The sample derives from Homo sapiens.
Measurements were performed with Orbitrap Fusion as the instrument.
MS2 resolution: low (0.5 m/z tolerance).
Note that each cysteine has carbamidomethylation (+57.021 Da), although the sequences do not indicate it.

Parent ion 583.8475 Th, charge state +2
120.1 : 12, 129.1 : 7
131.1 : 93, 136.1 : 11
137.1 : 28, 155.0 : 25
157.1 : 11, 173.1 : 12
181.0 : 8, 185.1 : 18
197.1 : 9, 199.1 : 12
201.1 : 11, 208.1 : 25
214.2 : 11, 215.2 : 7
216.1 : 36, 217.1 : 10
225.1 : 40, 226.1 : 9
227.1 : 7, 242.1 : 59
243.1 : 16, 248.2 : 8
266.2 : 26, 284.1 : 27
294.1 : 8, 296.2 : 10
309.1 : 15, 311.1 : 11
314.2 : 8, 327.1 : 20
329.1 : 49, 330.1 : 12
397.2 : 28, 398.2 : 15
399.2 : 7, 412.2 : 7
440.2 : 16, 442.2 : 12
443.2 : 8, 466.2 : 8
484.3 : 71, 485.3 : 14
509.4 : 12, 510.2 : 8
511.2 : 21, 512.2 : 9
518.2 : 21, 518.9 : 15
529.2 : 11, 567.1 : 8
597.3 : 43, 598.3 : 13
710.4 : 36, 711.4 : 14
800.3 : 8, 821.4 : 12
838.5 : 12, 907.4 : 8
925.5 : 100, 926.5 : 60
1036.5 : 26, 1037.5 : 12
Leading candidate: LQSQLLSLEK[Label:13C(6)15N(2)], 75% or LQSQLLSIEK[Label:13C(6)15N(2)], 25%
Assigned peaks under the best match: 155.0 y1 | 284.1 y2 | 397.2 y3 | 484.3 y4 | 597.3 y5 | 710.4 y6 | 838.5 y7 | 925.5 y8 | 242.1 b2 | 329.1 b3 | 137.1 y1-H2O | 266.2 y2-H2O | 466.2 y4-H2O | 1036.5 y9-NH3 | 225.1 b2-NH3 | 311.1 b3-H2O | 440.2 b4-NH3 | 214.2 a2 | 485.3 y4 iso1 | 598.3 y5 iso1 | 711.4 y6 iso1 | 926.5 y8 iso1 | 1037.5 y9-NH3 iso1